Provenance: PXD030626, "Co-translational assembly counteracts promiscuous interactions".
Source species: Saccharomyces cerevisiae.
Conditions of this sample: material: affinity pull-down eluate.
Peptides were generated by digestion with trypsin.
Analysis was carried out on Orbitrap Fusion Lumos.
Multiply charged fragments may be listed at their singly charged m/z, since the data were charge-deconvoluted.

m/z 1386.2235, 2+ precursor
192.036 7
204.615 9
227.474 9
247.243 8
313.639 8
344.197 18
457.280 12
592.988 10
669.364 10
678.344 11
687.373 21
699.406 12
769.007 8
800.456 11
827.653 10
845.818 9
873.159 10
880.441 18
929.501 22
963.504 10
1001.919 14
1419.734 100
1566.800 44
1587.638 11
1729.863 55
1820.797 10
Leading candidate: EIPVFLTEIYFPISELTTSTSQQK (prob. 0.90)
Molecular formula: C128H199N27O41 | Precursor error: +0.3 ppm | Explained intensity: 69% | Bond coverage: 8 of 23 | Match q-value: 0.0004 | Protein: ADP-ribosylation factor guanine nucleotide-exchange factor SEC7 (SEC7, P11075) | Location: 607-630 | Measured neutral mass: 2770.432 Da
Peaks accounted for: 344.197 int PVF; 457.280 int IPVF; 678.344 y6; 687.373 int PVFLTE; 699.406 b6; 800.456 b7; 880.441 y8; 929.501 b8; 1419.734 y13; 1566.800 y14; 1729.863 y15